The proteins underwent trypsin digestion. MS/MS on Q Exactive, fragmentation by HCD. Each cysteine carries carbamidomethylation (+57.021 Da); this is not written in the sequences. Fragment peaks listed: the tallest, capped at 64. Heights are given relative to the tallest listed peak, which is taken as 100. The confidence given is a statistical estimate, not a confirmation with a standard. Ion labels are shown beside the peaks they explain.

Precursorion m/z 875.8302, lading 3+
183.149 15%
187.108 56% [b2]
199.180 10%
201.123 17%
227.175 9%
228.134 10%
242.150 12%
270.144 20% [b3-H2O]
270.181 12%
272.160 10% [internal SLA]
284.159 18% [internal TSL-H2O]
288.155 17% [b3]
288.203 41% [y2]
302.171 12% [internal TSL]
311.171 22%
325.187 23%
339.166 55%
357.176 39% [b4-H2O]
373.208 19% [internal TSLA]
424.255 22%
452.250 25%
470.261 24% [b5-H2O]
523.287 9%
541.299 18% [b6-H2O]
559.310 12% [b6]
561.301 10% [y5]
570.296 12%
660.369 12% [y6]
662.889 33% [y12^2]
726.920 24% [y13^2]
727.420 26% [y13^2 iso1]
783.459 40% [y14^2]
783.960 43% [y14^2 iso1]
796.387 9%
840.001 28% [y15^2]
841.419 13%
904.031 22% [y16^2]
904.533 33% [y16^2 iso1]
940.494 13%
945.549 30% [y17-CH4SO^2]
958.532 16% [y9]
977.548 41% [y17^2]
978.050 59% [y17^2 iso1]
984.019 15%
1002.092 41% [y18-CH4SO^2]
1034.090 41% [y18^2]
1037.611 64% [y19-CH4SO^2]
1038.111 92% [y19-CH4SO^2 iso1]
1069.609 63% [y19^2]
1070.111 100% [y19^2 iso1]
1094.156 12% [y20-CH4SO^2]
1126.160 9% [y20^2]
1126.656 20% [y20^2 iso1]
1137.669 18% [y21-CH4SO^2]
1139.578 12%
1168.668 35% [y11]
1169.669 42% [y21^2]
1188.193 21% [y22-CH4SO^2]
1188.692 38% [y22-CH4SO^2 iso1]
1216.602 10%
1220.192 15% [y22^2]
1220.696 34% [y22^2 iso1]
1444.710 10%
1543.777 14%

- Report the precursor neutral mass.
  (m/z − 1.00728) × 3 = 2624.469 Da.

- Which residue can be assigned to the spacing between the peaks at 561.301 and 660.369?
  The separation is 99.068, consistent with valine (V) at residue mass 99.068.

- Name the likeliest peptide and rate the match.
  SVTSLAIM[Oxidation]QLLQRPLGQIVSGEIR
Estimated probability: 99%

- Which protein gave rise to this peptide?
  Oligopeptide transport ATP-binding protein AppD (appD1, L7VMA5, Thermoclostridium stercorarium), residues 116 to 139.

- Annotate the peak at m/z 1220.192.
  Ion y22^2 is the peak at m/z 1220.192: the last 22 residues (TSLAIMQLLQRPLGQIVSGEIR), charge 2+.